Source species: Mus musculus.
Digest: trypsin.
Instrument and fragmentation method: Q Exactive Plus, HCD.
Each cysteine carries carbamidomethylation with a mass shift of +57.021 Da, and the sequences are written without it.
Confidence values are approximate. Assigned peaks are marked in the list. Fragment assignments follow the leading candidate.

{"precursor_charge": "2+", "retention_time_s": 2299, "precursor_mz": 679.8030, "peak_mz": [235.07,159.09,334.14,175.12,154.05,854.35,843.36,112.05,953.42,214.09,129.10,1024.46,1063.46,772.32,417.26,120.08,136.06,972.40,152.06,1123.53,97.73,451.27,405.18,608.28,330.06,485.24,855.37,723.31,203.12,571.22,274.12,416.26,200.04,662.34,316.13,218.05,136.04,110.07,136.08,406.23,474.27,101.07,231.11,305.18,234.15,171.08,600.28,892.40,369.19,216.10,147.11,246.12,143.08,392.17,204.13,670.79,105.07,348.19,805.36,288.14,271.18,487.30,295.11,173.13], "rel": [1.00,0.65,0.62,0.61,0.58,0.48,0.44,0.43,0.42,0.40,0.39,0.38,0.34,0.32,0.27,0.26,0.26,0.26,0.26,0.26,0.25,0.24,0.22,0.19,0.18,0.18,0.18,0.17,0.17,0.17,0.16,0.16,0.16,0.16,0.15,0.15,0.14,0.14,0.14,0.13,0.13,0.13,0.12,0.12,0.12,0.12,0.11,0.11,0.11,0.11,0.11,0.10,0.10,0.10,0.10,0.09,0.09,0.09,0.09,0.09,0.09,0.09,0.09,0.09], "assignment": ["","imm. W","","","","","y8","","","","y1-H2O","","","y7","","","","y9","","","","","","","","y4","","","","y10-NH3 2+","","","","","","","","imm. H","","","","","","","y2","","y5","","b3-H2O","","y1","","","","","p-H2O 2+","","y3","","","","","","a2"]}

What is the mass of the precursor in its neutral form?
1357.591 Da, found by subtracting 1.00728 from the m/z and multiplying the difference by 2.

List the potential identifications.
LSWEAGDDHNSK (confidence 99%)
Probable second peptide in the scan: SM(ox)VAVMDSDTTGK, 2+, precursor 679.30. Ions: y2 204.13, b2 235.07, y3 305.18, b3 334.14, b4 405.18, y4 406.23, y6 608.28, y8 854.35, y9 953.42, y10 1024.46, y11 1123.53